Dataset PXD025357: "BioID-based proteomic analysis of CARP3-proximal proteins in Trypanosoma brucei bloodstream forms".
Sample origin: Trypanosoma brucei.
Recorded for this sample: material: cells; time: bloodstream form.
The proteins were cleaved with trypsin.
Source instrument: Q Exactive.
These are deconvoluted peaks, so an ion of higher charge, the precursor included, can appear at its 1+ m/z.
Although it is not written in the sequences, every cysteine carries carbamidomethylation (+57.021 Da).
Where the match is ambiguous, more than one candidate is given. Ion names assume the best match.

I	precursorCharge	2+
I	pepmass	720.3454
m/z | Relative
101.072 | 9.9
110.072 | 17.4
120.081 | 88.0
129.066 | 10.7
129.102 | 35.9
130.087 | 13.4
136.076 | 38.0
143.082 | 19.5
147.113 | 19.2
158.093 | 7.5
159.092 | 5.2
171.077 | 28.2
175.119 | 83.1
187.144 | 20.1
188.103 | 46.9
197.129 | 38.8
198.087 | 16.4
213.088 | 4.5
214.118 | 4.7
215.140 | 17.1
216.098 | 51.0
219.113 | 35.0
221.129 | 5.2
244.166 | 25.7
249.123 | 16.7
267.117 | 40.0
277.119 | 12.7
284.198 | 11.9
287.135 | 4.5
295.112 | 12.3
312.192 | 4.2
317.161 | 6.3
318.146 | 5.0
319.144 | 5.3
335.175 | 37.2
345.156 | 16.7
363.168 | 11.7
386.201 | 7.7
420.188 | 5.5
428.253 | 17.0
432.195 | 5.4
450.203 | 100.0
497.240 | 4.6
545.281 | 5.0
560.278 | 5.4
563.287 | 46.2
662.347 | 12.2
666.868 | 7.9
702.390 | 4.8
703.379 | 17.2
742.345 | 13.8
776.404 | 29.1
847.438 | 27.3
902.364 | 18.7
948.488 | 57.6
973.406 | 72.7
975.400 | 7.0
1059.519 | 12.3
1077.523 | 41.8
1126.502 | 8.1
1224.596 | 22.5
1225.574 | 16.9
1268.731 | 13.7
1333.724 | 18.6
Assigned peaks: y4 (450.203) | immonium F (120.081) | y9 (948.488) | b2 (216.098) | a2 (188.103) | y5 (563.287) | y10 (1077.523) | y3 (335.175) | y1-H2O (129.102) | y7 (776.404) | y8 (847.438) | y11 (1224.596) | y1 (147.113) | b3-H2O (345.156) | TF internal (249.123) | b2-H2O (198.087) | y1-NH3 (130.087) | FE internal (277.119) | y10-H2O (1059.519) | y6 (662.347) | b3 (363.168) | y4-H2O (432.195) | TF-CO internal (221.129) | y3-NH3 (318.146) | NV internal (214.118) | TAN internal (287.135)
Candidate peptides:
1) NTFETANVIN(deam)GMK 0.99
Modifications: deamidation on N10
Chemical formula: C61H98N16O22S
Precursor mass error: +0.0 ppm
Bonds covered: 10 of 12
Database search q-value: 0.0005
Species: Trypanosoma brucei
Observed mass: 1438.676 Da
Order taken from the database: N1-T2, G11-M12